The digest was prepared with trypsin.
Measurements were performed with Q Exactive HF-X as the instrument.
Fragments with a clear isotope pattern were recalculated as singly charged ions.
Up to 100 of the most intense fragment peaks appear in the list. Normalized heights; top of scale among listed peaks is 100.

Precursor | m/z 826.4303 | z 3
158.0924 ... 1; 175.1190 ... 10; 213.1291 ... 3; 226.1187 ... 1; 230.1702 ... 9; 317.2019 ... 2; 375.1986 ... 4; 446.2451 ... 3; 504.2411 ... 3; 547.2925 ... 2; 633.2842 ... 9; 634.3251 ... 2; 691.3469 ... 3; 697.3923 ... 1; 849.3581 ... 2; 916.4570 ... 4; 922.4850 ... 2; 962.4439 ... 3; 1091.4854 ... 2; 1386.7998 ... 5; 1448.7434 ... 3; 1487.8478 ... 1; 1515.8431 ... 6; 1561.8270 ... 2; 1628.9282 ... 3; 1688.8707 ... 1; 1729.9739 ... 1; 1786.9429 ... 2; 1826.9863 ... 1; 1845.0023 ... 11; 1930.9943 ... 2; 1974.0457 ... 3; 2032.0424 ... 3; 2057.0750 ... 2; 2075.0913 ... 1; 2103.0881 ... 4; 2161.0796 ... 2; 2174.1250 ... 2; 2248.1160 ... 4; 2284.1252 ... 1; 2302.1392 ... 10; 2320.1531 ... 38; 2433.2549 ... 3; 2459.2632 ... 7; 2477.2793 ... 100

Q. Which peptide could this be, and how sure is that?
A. (tmt)-SETSGPQIK(tmt)ELTDEEAER, very high

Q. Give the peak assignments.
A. 175.1190 [y1 +R] | 375.1986 [y3 +AE] | 504.2411 [y4 +E] | 633.2842 [y5 +E] | 849.3581 [y7 +TD] | 962.4439 [y8 +L] | 1091.4854 [y9 +E] | 1448.7434 [y10 +K(tmt)] | 1561.8270 [y11 +I] | 1786.9429 [y13 +PQ] | 922.4850 [y14++ +G] | 1930.9943 [y15 +S] | 2032.0424 [y16 +T] | 2161.0796 [y17 +E] | 317.2019 [b1 +(tmt)-S] | 446.2451 [b2 +E] | 547.2925 [b3 +T] | 634.3251 [b4 +S] | 691.3469 [b5 +G] | 916.4570 [b7 +PQ] | 1386.7998 [b9 +IK(tmt)] | 1515.8431 [b10 +E] | 1628.9282 [b11 +L] | 1729.9739 [b12 +T] | 1845.0023 [b13 +D] | 1974.0457 [b14 +E] | 2103.0881 [b15 +E] | 2174.1250 [b16 +A] | 158.0924 [y1-NH3] | 1826.9863 [b13-H2O] | 1487.8478 [a10] | 2075.0913 [a15] | 2477.2793 [prec] | 230.1702 [cleaved tag]

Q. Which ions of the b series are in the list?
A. b1, b2, b3, b4, b5, b7, b9, b10, b11, b12, b13, b14, b15 and b16.

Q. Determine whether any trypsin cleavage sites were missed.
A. Number missed: 1, directly after K9.

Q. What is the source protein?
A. Nuclear migration protein nudC (NUDC, Q9Y266), residues 97 to 114.

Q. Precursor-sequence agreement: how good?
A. Theoretical m/z = 826.4306, thus error = -0.3 ppm.